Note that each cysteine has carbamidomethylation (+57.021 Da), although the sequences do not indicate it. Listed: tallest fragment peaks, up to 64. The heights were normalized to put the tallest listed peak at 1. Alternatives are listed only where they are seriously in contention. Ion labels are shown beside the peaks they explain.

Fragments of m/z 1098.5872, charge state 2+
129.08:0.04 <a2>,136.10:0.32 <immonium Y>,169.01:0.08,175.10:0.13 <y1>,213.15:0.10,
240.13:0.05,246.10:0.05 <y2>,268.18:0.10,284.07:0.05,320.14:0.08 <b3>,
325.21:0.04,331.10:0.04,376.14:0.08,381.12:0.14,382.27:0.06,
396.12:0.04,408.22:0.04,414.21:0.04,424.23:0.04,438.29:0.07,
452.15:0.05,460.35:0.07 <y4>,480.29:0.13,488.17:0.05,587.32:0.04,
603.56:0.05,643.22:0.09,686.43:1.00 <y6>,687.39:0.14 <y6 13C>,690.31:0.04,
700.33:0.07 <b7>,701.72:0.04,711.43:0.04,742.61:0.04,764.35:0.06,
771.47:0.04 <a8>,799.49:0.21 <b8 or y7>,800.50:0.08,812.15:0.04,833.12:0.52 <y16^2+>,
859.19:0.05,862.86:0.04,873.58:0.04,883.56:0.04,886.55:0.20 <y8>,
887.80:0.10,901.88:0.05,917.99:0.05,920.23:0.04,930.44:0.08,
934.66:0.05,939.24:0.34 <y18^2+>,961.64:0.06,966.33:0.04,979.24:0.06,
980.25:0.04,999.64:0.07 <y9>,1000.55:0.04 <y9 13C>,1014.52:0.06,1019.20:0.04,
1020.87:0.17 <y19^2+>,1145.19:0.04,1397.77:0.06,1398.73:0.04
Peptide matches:
1) GVYPDPAVGLNNLSIPETLAR	99%
Elemental formula: C98H158N26O31 | Calculated monoisotopic mass: 2195.1586 Da | Error: +0.6 ppm | Intensity explained: 57% | Cleavages seen: 10 of 20 | Neutral mass: 2195.160 Da | Order taken from the database: G1-V2, P4-D5, P6-A7, V8-N12, S14-I15, P16-E17, T18-L19

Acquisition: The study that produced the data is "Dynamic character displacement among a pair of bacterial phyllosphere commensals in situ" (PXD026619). The study covers Rhizobium sp. Leaf68 and Sphingomonas sp. Leaf257. The protein sample was treated with trypsin for digestion. Tandem mass spectra were obtained on Orbitrap Fusion by means of HCD fragmentation. Fragment tolerance: 0.5 m/z.